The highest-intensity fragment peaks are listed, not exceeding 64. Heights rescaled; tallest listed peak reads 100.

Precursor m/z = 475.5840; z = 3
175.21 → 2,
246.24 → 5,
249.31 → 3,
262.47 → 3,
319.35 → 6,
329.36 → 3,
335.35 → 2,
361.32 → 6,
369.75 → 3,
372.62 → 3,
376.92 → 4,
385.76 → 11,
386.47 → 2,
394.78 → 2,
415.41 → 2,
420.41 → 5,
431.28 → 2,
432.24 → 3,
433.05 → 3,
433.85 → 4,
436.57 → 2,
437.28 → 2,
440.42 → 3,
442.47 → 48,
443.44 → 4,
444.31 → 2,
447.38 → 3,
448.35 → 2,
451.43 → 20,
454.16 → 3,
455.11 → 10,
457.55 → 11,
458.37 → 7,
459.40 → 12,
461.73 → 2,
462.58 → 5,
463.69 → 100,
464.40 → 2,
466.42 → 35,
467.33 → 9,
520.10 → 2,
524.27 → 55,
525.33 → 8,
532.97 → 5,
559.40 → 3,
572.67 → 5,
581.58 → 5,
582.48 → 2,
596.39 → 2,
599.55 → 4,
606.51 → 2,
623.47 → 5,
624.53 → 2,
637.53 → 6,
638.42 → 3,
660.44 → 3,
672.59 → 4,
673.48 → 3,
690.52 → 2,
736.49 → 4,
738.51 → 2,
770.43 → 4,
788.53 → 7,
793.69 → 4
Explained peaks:
y4: 524.27
b9-H2O(2+): 442.47
b9(2+): 451.43
b8-H2O(2+): 385.76
y4 iso1: 525.33
b8: 788.53
y3: 361.32
y5: 637.53
y2: 246.24
y5 iso1: 638.42
y1: 175.21
y6: 738.51
Putative peptide: INSAVTTTIYDAR
Conf.: 0.99
Alternative assignments: none
PTMs: none; Chemical formula: C61H101N17O22; Theoretical neutral mass: 1423.7307 Da; Cleavages seen: 6 of 12; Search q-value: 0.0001; Stretches of unproven order: I1-T7

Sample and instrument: Species listed for the study: Bathymodiolus thermophilus and Bathymodiolus azoricus. Conditions of this sample: material: gill tissue. Protease: trypsin. Low-resolution MS/MS; allow 0.5 m/z on fragment masses.